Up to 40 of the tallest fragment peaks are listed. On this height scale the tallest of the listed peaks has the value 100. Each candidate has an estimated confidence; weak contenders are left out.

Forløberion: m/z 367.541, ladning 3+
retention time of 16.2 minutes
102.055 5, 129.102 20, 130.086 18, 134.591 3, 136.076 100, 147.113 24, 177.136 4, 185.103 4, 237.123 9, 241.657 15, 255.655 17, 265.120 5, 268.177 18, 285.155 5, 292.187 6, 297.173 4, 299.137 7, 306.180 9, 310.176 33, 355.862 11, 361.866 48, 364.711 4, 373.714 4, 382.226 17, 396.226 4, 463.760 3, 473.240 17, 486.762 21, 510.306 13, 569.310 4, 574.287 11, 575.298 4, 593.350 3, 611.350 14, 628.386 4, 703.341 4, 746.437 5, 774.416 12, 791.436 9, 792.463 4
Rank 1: KRLETYYK
Confidence in the match: confident
Modified residues: none; Chemical formula: C51H81N13O14; Precursor neutral mass: 1099.601 Da; Residues whose order the peaks leave open: R2-L3
Interpreted peaks:
ion	m/z
Imm-E	102.055
y1-H2O	129.102
y1-NH3	130.086
b2-NH3^2+	134.591
Imm-Y	136.076
y1	147.113
y3^2+	237.123
b4-NH3^2+	255.655
int. TY	265.120
b2-NH3	268.177
b5-NH3^2+	306.180
y2	310.176
precursor-NH3^3+	361.866
b6^2+	396.226
y3	473.240
y7^2+	486.762
b4-NH3	510.306
y4	574.287
b5-NH3	611.350
b5	628.386
y5	703.341
b6-NH3	774.416
b6	791.436

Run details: Organism of origin: Homo sapiens. The protease here was trypsin. Fragmentation used: HCD.